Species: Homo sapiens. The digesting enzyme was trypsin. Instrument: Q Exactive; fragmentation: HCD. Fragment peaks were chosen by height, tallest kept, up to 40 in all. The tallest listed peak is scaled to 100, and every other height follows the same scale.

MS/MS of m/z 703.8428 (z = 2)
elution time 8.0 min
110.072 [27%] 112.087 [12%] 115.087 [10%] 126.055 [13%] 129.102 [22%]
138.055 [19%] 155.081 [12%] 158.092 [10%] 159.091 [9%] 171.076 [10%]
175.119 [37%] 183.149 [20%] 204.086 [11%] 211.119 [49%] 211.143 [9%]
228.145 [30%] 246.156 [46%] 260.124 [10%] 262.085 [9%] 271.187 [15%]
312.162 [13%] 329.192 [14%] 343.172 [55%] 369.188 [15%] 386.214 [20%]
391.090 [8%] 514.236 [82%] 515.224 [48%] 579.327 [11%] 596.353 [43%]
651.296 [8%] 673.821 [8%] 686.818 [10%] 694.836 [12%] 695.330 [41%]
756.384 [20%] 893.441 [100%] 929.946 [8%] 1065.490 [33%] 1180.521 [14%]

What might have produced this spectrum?
ARNGDHC[Carbamidomethyl]PLGPGR
Probability correct: 99%

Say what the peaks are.
175.119 = y1 +R; 329.192 = y3 +PG; 386.214 = y4 +G; 596.353 = y6 +PL; 756.384 = y7 +C[Carbamidomethyl]; 893.441 = y8 +H; 1065.490 = y10 +GD; 228.145 = b2 +AR; 514.236 = b5 +NGD; 651.296 = b6 +H; 158.092 = y1-NH3; 369.188 = y4-NH3; 579.327 = y6-NH3; 211.119 = b2-NH3; 694.836 = precursor-H2O^2+; 695.330 = precursor-NH3^2+; 155.081 = GP internal; 183.149 = PL-CO internal; 211.143 = PL internal; 110.072 = imm. H; 112.087 = imm. R-NH3

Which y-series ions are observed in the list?
y1, y3, y4, y6, y7, y8 and y10.